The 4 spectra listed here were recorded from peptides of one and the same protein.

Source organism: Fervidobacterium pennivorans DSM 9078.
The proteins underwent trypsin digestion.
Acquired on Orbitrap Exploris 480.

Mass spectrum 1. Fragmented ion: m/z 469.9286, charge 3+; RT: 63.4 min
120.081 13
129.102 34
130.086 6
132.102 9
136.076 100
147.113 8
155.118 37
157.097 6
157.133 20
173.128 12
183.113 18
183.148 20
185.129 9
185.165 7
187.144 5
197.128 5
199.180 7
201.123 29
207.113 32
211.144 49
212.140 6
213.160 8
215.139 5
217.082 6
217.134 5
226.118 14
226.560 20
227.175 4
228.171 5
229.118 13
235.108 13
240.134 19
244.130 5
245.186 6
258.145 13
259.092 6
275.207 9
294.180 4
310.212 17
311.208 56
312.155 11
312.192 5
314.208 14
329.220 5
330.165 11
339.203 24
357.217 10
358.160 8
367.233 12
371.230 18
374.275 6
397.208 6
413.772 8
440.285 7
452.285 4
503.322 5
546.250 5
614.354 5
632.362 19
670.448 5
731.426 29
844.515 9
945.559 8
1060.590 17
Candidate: YAIDTIVEEVKK (prob. 99%)
Peaks accounted for:
| m/z | ion |
|---|---|
| 129.102 | y_1-H2O |
| 130.086 | y_1-NH3 |
| 136.076 | immonium Y |
| 147.113 | y_1 |
| 207.113 | a_2 |
| 235.108 | b_2 |
| 275.207 | y_2 |
| 312.155 | internal IDT-H2O |
| 314.208 | internal TIV |
| 330.165 | internal IDT |
| 357.217 | y_6-H2O^2 |
| 358.160 | internal VEE |
| 374.275 | y_3 |
| 503.322 | y_4 |
| 546.250 | b_5-H2O |
| 614.354 | y_5-H2O |
| 632.362 | y_5 |
| 731.426 | y_6 |
| 844.515 | y_7 |
| 945.559 | y_8 |
| 1060.590 | y_9 |

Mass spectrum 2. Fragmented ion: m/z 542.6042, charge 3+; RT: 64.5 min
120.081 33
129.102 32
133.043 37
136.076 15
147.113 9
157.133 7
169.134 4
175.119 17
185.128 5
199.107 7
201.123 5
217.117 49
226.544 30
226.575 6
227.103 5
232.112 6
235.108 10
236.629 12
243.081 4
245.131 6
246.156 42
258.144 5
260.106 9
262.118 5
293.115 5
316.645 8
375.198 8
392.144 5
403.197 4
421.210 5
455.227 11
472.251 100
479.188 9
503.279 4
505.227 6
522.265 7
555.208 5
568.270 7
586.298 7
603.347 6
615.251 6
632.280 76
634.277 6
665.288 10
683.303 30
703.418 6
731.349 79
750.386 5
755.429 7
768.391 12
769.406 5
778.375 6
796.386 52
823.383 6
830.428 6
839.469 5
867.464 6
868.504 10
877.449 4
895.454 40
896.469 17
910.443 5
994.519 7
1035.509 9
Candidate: KYEFDLVVC(cam)PEAR (prob. 99%)
Peaks accounted for:
| m/z | ion |
|---|---|
| 120.081 | immonium F |
| 133.043 | immonium C(cam) |
| 136.076 | immonium Y |
| 175.119 | y_1 |
| 199.107 | internal PE-CO |
| 227.103 | internal PE |
| 232.112 | internal VC(cam)-CO |
| 236.629 | y_4^2 |
| 246.156 | y_2 |
| 260.106 | internal VC(cam) |
| 293.115 | internal YE |
| 316.645 | y_5^2 |
| 375.198 | y_3 |
| 392.144 | internal EFD |
| 403.197 | b_3-H2O |
| 421.210 | b_3 |
| 455.227 | y_4-NH3 |
| 472.251 | y_4 |
| 505.227 | internal EFDL |
| 555.208 | internal YEFD |
| 568.270 | b_4 |
| 615.251 | y_5-NH3 |
| 632.280 | y_5 |
| 665.288 | b_5-H2O |
| 683.303 | b_5 |
| 731.349 | y_6 |
| 768.391 | a_6 |
| 778.375 | b_6-H2O |
| 796.386 | b_6 |
| 867.464 | a_7 |
| 877.449 | b_7-H2O |
| 895.454 | b_7 |
| 994.519 | b_8 |

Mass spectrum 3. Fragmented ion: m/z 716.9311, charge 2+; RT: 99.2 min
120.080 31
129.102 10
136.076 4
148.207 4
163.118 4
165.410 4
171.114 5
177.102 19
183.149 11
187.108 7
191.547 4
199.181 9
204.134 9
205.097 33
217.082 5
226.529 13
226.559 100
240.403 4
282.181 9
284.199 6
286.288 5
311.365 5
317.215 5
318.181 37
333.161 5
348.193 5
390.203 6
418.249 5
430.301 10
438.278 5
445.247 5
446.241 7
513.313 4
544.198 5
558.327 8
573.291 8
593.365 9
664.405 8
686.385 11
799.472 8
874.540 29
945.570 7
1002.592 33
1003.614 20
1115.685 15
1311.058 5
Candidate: GFIIGAPIAYLLGK (prob. 99%)
Peaks accounted for:
| m/z | ion |
|---|---|
| 120.080 | immonium F |
| 129.102 | y_1-H2O |
| 136.076 | immonium Y |
| 171.114 | internal IG |
| 177.102 | a_2 |
| 187.108 | y_2-NH3 |
| 204.134 | y_2 |
| 205.097 | b_2 |
| 282.181 | internal API |
| 284.199 | internal IIG |
| 317.215 | y_3 |
| 318.181 | b_3 |
| 348.193 | internal IAY |
| 430.301 | y_4 |
| 445.247 | internal PIAY |
| 558.327 | internal PIAYL |
| 593.365 | y_5 |
| 664.405 | y_6 |
| 874.540 | y_8 |
| 945.570 | y_9 |
| 1002.592 | y_10 |
| 1115.685 | y_11 |

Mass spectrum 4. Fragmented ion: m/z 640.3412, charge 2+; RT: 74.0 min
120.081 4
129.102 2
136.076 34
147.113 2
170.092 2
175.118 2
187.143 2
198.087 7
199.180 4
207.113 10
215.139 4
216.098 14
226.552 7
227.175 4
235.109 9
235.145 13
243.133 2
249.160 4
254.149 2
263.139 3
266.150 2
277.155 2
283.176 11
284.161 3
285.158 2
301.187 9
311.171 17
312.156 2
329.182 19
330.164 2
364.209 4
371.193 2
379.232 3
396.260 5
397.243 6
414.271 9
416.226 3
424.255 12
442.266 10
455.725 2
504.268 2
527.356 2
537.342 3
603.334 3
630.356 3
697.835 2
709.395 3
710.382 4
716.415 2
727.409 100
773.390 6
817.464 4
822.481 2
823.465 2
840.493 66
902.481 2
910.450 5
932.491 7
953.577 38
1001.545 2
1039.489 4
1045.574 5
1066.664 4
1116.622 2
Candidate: YAIDTIVEEVK (prob. 99%)
Peaks accounted for:
| m/z | ion |
|---|---|
| 129.102 | y_1-H2O |
| 136.076 | immonium Y |
| 147.113 | y_1 |
| 207.113 | a_2 |
| 235.109 | b_2 |
| 504.268 | y_4 |
| 603.334 | y_5 |
| 716.415 | y_6 |
| 817.464 | y_7 |
| 932.491 | y_8 |
| 1045.574 | y_9 |
| 1116.622 | y_10 |

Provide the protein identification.
Adenine phosphoribosyltransferase (apt, H9UDI3).

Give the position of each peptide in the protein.
YAIDTIVEEVK (35-45), YAIDTIVEEVKK (35-46), KYEFDLVVCPEAR (46-58), GFIIGAPIAYLLGK (59-72).

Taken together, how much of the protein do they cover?
The coverage comes to 38 of 170 residues, or 22%.